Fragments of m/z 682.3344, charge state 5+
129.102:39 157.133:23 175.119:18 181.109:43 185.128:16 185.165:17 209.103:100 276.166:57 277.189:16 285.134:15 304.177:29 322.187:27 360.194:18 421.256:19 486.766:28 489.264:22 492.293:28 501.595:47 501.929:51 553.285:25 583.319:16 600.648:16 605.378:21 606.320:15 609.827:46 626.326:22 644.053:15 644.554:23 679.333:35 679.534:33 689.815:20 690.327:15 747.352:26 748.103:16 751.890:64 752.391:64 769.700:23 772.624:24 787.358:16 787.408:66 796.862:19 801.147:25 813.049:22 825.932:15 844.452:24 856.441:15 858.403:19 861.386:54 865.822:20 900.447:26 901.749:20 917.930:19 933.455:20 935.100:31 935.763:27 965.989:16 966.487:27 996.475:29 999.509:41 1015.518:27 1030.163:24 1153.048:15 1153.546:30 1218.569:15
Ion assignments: y1 (175.119), y2 (276.166), y6²⁺ (360.194), y9²⁺ (553.285), y10²⁺ (609.827), y12²⁺ (751.890), y12³⁺ (501.595), y13²⁺ (787.408), y16²⁺ (965.989), y17²⁺ (1015.518), y19²⁺ (1153.048), y20²⁺ (1218.569), y21³⁺ (858.403), y23³⁺ (935.100), y25³⁺ (996.475), b2 (209.103), b3 (322.187), b4 (421.256), b5 (492.293), b6 (605.378), b9²⁺ (486.766), b12²⁺ (689.815), b14²⁺ (796.862), b15²⁺ (861.386), b16²⁺ (917.930), b3-H2O (304.177), a2 (181.109), AI-CO internal (157.133), AI internal (185.128), HF internal (285.134), y12³⁺ M+1 (501.929), y12²⁺ M+1 (752.391), y16²⁺ M+1 (966.487), y19²⁺ M+1 (1153.546)
First choice: HAIVAITEHMC(+57.02)DVDELAHFIEKETGRETR
Assignment confidence: secure
Modifications: carbamidomethylation on C11; Mass error: -1.2 ppm; Bonds covered: 19 of 28; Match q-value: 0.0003; From protein: ATP-dependent 6-phosphofructokinase isozyme 1 (pfkA, P0A797); Neutral mass: 3406.636 Da

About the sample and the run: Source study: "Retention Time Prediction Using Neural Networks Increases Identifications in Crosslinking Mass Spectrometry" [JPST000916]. The sample under study is from Escherichia coli. E. coli K-12 lysate SEC-fractionated, crosslinked with DSS, pooled, reduced/alkylated, LysC/trypsin digested, SCX and hSAX fractionated; nano-RP C18 50 cm LC, Q Exactive HF (or Fusion Lumos), top10 stepped-HCD, precursors z=3-6. The sample: material: Fanconi anaemia monoubiquitin ligase complex; extract: SCX fractionation; fraction: SCX 25 to 28. Digestion: trypsin.